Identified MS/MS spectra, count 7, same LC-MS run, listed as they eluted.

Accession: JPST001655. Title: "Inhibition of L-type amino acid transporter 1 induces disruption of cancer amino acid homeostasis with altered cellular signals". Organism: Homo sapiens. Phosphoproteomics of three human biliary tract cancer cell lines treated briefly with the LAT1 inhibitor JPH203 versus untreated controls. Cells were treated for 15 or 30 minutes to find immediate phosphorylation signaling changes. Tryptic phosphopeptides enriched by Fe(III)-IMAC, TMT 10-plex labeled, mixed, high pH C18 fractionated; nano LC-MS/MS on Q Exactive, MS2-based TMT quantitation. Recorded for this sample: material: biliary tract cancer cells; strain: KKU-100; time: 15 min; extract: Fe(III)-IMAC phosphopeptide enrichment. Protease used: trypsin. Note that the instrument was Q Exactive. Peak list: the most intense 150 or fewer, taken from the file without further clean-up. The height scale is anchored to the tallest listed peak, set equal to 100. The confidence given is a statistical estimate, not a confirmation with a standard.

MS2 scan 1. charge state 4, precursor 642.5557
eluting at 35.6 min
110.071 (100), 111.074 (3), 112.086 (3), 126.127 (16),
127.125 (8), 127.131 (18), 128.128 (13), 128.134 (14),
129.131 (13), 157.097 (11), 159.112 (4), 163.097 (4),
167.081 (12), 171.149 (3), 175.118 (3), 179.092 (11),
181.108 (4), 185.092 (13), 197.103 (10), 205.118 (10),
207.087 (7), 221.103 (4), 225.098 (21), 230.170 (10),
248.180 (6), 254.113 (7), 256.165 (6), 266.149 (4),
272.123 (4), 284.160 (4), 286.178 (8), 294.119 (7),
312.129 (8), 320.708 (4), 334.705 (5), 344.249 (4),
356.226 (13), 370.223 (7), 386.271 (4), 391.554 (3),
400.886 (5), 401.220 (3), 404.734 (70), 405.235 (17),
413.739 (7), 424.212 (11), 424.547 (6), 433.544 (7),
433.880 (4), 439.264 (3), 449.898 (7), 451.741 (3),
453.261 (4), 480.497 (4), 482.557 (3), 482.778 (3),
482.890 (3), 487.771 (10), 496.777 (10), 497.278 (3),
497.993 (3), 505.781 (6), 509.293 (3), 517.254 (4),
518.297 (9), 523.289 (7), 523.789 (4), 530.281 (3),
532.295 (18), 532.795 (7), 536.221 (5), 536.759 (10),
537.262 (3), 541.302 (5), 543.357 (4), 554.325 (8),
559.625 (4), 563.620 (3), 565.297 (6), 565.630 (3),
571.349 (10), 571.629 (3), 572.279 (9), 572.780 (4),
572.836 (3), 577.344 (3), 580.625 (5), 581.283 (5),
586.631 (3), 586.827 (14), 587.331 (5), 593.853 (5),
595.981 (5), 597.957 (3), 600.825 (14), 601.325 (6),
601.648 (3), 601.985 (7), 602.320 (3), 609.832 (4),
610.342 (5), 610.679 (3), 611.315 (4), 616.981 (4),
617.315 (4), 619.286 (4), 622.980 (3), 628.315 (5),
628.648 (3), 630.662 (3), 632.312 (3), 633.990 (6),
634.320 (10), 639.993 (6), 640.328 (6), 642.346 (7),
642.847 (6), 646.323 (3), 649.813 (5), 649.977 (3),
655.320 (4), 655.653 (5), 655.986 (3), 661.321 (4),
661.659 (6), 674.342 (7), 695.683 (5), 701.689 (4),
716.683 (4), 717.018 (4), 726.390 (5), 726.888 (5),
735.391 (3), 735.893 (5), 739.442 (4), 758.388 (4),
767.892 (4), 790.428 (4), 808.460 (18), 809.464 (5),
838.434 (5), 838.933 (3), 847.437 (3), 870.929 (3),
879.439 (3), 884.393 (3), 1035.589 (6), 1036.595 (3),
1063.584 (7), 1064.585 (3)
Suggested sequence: [TMT6plex]-RGQPAS[Phospho]PSAHM[Oxidation]VSHSHSPSVVS (99%)
Labelled peaks:
110.07	imm. H
111.07	imm. H 13C
112.09	imm. R-NH3
126.13	tag reporter
127.13	tag reporter
127.13	tag reporter
128.13	tag reporter
128.13	tag reporter
129.13	tag reporter
157.10	internal PS-CO
167.08	internal PS-H2O
185.09	internal PS
197.10	internal SH-CO
205.12	y2
207.09	internal SH-H2O
225.10	internal SH
230.17	tag ion
254.11	internal SPS-H2O
266.15	internal PSV-H2O
272.12	internal SPS
284.16	internal PSV
286.18	b3 2+
294.12	internal SHS-H2O
312.13	internal SHS
334.71	b4 2+
370.22	b5 2+
386.27	b1
404.73	b6-H3PO4 2+
405.24	b6-H3PO4 2+ 13C
433.54	b10 3+
433.88	b10 3+ 13C
453.26	b7-H3PO4 2+
482.56	b11 3+
482.89	b11 3+ 13C
496.78	b8-H3PO4 2+
497.28	b8-H3PO4 2+ 13C
532.30	b9-H3PO4 2+
532.80	b9-H3PO4 2+ 13C
536.76	b8-H2O 2+
537.26	b8-H2O 2+ 13C
543.36	a3
554.33	b3-NH3
571.35	b3
572.28	b9-H2O 2+
572.78	b9-H2O 2+ 13C
581.28	b9 2+
600.83	b10-H3PO4 2+
601.33	b10-H3PO4 2+ 13C
619.29	b15 3+
649.81	b10 2+
674.34	b11-H3PO4 2+
739.44	b5
808.46	b6-H3PO4
809.46	b6-H3PO4 13C
879.44	b15-H3PO4 2+
1063.58	b9-H3PO4
1064.59	b9-H3PO4 13C

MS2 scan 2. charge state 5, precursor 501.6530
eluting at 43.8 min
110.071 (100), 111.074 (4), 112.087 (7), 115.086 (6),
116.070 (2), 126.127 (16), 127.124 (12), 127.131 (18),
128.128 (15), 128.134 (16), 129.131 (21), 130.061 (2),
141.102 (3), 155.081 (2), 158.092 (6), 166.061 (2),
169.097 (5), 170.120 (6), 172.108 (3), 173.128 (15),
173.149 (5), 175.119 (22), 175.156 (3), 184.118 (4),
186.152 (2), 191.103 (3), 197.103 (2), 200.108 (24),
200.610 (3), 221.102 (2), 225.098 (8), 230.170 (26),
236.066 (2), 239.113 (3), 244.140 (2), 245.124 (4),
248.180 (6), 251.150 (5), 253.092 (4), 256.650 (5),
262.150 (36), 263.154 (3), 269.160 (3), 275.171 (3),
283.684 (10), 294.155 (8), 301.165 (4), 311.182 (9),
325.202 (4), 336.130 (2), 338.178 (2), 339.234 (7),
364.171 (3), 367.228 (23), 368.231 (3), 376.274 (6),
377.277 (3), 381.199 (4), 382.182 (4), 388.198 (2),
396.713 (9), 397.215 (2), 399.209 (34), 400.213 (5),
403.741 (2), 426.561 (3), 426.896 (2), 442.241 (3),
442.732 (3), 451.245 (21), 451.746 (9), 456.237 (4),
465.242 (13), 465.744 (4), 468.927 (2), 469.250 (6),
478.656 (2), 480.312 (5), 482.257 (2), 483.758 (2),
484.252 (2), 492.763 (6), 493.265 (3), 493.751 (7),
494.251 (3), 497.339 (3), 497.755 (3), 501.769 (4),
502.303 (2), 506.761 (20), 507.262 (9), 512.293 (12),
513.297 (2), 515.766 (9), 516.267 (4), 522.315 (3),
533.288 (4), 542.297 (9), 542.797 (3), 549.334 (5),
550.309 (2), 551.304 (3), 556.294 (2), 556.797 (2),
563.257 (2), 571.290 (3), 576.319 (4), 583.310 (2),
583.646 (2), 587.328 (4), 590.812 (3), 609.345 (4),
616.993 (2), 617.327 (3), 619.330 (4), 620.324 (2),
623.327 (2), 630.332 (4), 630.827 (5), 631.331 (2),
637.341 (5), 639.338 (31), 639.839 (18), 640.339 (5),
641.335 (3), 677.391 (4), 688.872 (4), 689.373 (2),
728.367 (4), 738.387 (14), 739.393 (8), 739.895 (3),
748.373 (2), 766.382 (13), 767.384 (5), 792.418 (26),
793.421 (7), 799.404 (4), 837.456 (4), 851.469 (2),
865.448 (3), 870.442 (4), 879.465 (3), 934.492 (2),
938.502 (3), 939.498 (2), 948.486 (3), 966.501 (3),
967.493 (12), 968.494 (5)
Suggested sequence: [TMT6plex]-HLS[Phospho]QDHTVPGRPAASELHSR (99%)
Labelled peaks:
110.07	imm. H
111.07	imm. H 13C
112.09	imm. R-NH3
126.13	tag reporter
127.12	tag reporter
127.13	tag reporter
128.13	tag reporter
128.13	tag reporter
129.13	tag reporter
141.10	internal PA-CO
155.08	internal PG
158.09	y1-NH3
169.10	internal PA
175.12	y1
184.12	b1 2+
191.10	y3-H2O 2+
197.10	internal HS-CO
200.11	y3 2+
200.61	y3 2+ 13C
221.10	internal HT-H2O
225.10	internal HS
230.17	tag ion
239.11	internal HT
244.14	y2-H2O
245.12	y2-NH3
251.15	internal LH
253.09	internal DH
256.65	y4 2+
262.15	y2
263.15	y2 13C
275.17	b3-H3PO4 2+
311.18	internal PGR
339.23	a1
367.23	b1
368.23	b1 13C
381.20	y3-H2O
382.18	y3-NH3
396.71	b5-H3PO4 2+
397.22	b5-H3PO4 2+ 13C
399.21	y3
400.21	y3 13C
426.56	y12 3+
426.90	y12 3+ 13C
465.24	b6-H3PO4 2+
465.74	b6-H3PO4 2+ 13C
480.31	b2
484.25	y9 2+
512.29	y4
513.30	y4 13C
515.77	b7-H3PO4 2+
516.27	b7-H3PO4 2+ 13C
549.33	b3-H3PO4
550.31	internal PGRPAA
590.81	y11 2+
623.33	y5-H2O
630.33	y12-H2O 2+
630.83	y12-NH3 2+
631.33	y12-NH3 2+ 13C
639.34	y12 2+
639.84	y12 2+ 13C
640.34	y12 2+ 13C2
641.34	y5
677.39	b4-H3PO4
688.87	y13 2+
689.37	y13 2+ 13C
728.37	y6
748.37	b18 3+
792.42	b5-H3PO4
793.42	b5-H3PO4 13C
799.40	y7
870.44	y8
967.49	y9
968.49	y9 13C

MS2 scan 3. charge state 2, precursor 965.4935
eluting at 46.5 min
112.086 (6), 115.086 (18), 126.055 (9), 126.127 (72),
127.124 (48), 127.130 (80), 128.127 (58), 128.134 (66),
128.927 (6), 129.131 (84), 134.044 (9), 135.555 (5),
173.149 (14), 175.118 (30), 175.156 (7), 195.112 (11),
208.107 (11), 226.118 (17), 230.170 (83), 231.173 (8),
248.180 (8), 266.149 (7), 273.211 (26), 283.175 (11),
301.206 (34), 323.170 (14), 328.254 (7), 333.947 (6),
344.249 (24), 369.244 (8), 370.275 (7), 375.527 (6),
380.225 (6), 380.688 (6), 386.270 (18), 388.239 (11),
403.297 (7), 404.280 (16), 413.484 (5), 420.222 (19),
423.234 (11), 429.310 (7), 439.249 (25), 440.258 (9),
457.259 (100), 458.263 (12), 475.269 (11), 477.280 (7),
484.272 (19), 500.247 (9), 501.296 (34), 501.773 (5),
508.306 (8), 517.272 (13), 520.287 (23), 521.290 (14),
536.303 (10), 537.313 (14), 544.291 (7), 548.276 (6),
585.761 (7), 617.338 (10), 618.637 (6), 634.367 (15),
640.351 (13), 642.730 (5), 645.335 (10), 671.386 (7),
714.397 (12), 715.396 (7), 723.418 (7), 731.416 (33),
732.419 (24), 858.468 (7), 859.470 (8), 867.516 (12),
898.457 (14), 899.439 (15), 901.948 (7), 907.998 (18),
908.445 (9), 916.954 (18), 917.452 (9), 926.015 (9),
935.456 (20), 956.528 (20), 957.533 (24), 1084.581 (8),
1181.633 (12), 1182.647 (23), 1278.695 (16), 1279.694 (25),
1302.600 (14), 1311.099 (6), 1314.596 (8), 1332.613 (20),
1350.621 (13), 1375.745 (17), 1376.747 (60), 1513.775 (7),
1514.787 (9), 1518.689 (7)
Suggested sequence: [TMT6plex]-ASS[Phospho]PPPQPQPPPPPAR (99%)
Labelled peaks:
112.09	imm. R-NH3
126.13	tag reporter
127.12	tag reporter
127.13	tag reporter
128.13	tag reporter
128.13	tag reporter
129.13	tag reporter
175.12	y1
230.17	tag ion
231.17	tag ion 13C
266.15	internal PPA
273.21	a1
301.21	b1
323.17	internal PPQ
388.24	b2
420.22	internal PPPQ
423.23	y4-NH3
440.26	y4
457.26	b3-H3PO4
458.26	b3-H3PO4 13C
517.27	internal PPPQP
520.29	y5-NH3
521.29	y5-NH3 13C
537.31	y5
617.34	y6-NH3
634.37	y6
645.34	internal PPPQPQ
714.40	y7-NH3
715.40	y7-NH3 13C
731.42	y7
732.42	y7 13C
859.47	y8
956.53	y9
957.53	y9 13C
1084.58	y10
1181.63	y11
1278.70	y12
1279.69	y12 13C
1375.75	y13

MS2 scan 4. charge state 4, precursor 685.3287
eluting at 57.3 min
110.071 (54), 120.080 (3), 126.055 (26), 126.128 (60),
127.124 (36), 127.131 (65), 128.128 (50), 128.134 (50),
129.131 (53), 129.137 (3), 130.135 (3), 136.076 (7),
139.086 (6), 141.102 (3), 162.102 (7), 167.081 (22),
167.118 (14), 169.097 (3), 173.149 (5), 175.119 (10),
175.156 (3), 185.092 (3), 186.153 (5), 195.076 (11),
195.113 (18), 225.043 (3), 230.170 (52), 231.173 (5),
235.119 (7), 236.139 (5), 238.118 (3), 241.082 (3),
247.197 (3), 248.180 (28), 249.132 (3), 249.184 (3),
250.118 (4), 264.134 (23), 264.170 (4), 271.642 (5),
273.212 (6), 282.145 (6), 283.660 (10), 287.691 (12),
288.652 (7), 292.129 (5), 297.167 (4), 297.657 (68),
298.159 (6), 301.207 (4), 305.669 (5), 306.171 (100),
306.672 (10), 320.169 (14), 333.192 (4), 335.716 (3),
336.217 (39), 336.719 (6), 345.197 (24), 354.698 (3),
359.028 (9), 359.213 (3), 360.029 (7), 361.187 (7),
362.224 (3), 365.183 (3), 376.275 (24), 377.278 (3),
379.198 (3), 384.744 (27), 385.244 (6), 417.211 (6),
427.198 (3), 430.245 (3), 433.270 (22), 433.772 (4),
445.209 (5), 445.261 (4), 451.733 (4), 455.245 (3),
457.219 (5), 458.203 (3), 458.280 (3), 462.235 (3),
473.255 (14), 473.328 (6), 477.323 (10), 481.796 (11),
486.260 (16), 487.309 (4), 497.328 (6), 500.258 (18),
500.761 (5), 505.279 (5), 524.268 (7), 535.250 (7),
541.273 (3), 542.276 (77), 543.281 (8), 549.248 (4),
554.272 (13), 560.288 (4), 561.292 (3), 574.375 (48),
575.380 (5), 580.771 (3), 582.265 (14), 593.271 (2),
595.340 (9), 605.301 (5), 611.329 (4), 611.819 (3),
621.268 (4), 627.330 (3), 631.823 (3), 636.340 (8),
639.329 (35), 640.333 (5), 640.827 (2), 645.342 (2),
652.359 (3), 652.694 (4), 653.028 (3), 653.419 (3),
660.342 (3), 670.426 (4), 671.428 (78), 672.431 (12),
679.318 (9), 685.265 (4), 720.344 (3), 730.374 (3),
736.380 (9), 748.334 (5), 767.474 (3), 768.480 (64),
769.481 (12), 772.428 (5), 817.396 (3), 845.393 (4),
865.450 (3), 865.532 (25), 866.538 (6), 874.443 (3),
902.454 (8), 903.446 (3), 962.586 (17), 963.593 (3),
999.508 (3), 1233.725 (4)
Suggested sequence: [TMT6plex]-DQS[Phospho]PPPS[Phospho]PPPSYHPPPPPTK[TMT6plex] (98%)
Labelled peaks:
110.07	imm. H
126.13	tag reporter
127.12	tag reporter
127.13	tag reporter
128.13	tag reporter
128.13	tag reporter
129.13	tag reporter
129.14	tag reporter
130.14	tag reporter
136.08	imm. Y
167.08	internal PS-H2O
167.12	internal PP-CO
185.09	internal PS
195.11	internal PP
230.17	tag ion
231.17	tag ion 13C
235.12	internal HP
264.13	internal PPS-H2O
282.15	internal PPS
287.69	y3 2+
336.22	y4 2+
336.72	y4 2+ 13C
345.20	b1
376.28	y1
377.28	y1 13C
379.20	internal PPPS
384.74	y5 2+
385.24	y5 2+ 13C
433.27	y6 2+
433.77	y6 2+ 13C
445.21	internal PPSY
445.26	a2
455.25	b2-H2O
473.26	b2
477.32	y2
481.80	y7 2+
542.28	b3-H3PO4
543.28	b3-H3PO4 13C
574.38	y3
575.38	y3 13C
582.27	internal PPSYH
639.33	b4-H3PO4
640.33	b4-H3PO4 13C
653.42	y4-H2O
671.43	y4
672.43	y4 13C
679.32	internal PPPSYH
736.38	b5-H3PO4
768.48	y5
769.48	y5 13C
772.43	y12 2+
865.53	y6
866.54	y6 13C
962.59	y7
963.59	y7 13C

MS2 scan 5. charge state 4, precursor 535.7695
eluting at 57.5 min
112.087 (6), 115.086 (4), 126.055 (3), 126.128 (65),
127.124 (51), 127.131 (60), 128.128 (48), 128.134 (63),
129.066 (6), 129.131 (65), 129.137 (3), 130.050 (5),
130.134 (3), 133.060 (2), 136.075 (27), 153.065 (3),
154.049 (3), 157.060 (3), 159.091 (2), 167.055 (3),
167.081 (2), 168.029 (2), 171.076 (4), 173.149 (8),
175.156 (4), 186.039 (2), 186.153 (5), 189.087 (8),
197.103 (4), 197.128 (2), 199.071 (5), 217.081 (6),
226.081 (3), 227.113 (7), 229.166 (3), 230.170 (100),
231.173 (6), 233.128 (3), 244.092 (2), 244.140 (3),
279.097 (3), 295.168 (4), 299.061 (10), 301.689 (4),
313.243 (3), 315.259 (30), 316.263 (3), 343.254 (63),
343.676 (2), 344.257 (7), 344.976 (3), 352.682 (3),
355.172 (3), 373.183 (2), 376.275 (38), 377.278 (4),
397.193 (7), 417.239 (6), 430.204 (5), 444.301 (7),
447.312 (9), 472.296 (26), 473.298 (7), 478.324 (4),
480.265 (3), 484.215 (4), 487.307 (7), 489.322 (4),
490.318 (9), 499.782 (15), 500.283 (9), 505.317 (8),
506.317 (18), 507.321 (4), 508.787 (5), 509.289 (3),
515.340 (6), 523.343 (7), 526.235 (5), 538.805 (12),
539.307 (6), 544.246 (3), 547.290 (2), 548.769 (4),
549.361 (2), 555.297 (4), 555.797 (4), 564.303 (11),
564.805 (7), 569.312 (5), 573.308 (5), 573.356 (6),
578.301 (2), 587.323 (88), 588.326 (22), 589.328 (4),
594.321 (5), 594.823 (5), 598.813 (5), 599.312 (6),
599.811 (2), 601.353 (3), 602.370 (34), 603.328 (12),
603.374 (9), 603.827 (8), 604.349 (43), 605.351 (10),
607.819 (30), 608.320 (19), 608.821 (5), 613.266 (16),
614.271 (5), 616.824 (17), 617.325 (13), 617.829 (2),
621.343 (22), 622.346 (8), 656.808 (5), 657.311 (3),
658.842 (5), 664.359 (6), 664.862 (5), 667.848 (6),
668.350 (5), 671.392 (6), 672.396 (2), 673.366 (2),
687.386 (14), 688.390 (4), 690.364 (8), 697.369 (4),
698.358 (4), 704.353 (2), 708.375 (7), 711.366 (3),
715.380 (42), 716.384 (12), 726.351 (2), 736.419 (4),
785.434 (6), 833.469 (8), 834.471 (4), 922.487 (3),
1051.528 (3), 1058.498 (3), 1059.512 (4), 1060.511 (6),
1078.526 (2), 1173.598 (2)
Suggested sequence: [TMT6plex]-LEDQLSEGRNS[Phospho]PEK[TMT6plex] (90%)
Labelled peaks:
112.09	imm. R-NH3
126.13	tag reporter
127.12	tag reporter
127.13	tag reporter
128.13	tag reporter
128.13	tag reporter
129.13	tag reporter
129.14	tag reporter
130.13	tag reporter
189.09	internal SE-CO
199.07	internal SE-H2O
217.08	internal SE
230.17	tag ion
231.17	tag ion 13C
244.09	internal DQ
301.69	y3 2+
315.26	a1
316.26	a1 13C
343.25	b1
344.26	b1 13C
376.28	y1
377.28	y1 13C
430.20	internal SEGR
444.30	a2
472.30	b2
473.30	b2 13C
487.31	y2-H2O
499.78	y7-H3PO4 2+
500.28	y7-H3PO4 2+ 13C
505.32	y2
548.77	y7 2+
564.30	y8-H3PO4 2+
564.81	y8-H3PO4 2+ 13C
569.31	b3-H2O
587.32	b3
588.33	b3 13C
589.33	b3 13C2
602.37	y3
603.37	y3 13C
607.82	y9-H3PO4 2+
608.32	y9-H3PO4 2+ 13C
608.82	y9-H3PO4 2+ 13C2
656.81	y9 2+
657.31	y9 2+ 13C
664.36	y10-H3PO4 2+
664.86	y10-H3PO4 2+ 13C
671.39	y4-H3PO4
672.40	y4-H3PO4 13C
687.39	a4
688.39	a4 13C
697.37	b4-H2O
698.36	b4-NH3
715.38	b4
716.38	b4 13C
785.43	y5-H3PO4
1078.53	y7-H2O

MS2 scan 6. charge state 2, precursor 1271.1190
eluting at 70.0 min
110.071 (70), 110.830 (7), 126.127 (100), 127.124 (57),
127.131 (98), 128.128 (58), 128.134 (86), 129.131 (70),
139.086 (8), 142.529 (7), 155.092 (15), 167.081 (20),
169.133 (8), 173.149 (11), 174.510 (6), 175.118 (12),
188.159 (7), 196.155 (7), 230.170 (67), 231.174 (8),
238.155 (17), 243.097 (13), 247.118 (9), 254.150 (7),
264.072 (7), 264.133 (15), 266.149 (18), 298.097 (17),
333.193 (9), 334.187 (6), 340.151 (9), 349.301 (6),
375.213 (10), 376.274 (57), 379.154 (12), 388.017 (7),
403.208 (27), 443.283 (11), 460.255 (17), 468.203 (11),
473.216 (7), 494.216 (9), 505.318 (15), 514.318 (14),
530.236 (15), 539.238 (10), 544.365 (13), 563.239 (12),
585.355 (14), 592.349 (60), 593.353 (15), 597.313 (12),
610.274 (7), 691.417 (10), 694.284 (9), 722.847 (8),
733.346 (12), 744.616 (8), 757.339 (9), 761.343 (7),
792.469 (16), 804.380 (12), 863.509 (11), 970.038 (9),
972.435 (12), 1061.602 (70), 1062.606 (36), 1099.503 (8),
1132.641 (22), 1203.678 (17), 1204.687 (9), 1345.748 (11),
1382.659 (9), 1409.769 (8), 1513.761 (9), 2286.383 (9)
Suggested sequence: [Acetyl]-AEPPS[Phospho]PVHC[Carbamidomethyl]VAAAAPTATVSEK[TMT6plex] (99%)
Labelled peaks:
110.07	imm. H
126.13	tag reporter
127.12	tag reporter
127.13	tag reporter
128.13	tag reporter
128.13	tag reporter
129.13	tag reporter
230.17	tag ion
231.17	tag ion 13C
243.10	b2
334.19	internal PVH
340.15	b3
376.27	y1
468.20	internal HC[Carbamidomethyl]VA
494.22	internal PVHC[Carbamidomethyl]
505.32	y2
592.35	y3
593.35	y3 13C
691.42	y4
792.47	y5
863.51	y6
1061.60	y8
1062.61	y8 13C
1132.64	y9
1203.68	y10
1204.69	y10 13C
1345.75	y12
1382.66	b14-H3PO4

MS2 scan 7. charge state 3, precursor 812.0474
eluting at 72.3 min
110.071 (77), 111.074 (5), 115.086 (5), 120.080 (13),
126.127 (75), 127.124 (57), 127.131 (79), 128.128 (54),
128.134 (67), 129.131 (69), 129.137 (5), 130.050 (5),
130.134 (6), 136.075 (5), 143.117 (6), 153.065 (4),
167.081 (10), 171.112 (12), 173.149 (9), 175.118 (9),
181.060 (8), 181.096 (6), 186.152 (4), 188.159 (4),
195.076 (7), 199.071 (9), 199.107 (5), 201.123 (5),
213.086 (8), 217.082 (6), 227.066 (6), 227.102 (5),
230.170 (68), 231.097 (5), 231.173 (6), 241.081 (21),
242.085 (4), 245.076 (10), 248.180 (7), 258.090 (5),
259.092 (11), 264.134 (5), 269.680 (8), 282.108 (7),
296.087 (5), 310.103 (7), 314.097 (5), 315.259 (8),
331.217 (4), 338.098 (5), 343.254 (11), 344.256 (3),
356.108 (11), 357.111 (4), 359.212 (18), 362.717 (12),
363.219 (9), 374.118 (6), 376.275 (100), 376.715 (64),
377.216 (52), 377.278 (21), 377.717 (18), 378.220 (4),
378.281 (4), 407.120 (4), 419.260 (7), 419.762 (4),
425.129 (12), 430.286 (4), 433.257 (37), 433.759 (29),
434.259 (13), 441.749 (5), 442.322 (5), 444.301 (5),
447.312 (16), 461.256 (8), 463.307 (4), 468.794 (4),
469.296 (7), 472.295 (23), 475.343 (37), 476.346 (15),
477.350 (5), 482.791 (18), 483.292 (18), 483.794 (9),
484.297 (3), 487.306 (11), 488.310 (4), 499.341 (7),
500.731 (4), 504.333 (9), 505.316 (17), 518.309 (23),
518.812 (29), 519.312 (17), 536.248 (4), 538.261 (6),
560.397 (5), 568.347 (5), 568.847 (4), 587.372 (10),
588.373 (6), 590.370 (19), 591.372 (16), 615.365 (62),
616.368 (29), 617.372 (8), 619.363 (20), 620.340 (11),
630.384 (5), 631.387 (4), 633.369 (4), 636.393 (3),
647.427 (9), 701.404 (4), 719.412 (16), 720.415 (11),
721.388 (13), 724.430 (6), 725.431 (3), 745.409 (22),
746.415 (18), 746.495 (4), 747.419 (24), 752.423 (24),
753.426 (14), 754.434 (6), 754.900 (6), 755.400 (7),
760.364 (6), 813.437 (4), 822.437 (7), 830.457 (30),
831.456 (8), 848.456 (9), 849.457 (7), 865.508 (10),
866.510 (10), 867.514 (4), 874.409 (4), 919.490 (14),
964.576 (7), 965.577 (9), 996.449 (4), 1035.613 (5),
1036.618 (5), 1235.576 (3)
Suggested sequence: [TMT6plex]-ELFQT[Phospho]PC[Carbamidomethyl]TDNPTTDEK[TMT6plex] (90%) or [TMT6plex]-ELFQTPC[Carbamidomethyl]T[Phospho]DNPTTDEK[TMT6plex] (10%)
Positional isomers that this scan does not fully resolve.
Labelled peaks for the first candidate:
120.08	imm. F
126.13	tag reporter
127.12	tag reporter
127.13	tag reporter
128.13	tag reporter
128.13	tag reporter
129.13	tag reporter
129.14	tag reporter
130.13	tag reporter
230.17	tag ion
231.17	tag ion 13C
331.22	a1
359.21	b1
376.28	y1
377.28	y1 13C
378.28	y1 13C2
444.30	a2
472.30	b2
487.31	y2-H2O
488.31	y2-H2O 13C
505.32	y2
619.36	b3
620.34	y3
721.39	y4
747.42	b4
822.44	y5
830.46	b5-H3PO4
831.46	b5-H3PO4 13C
919.49	y6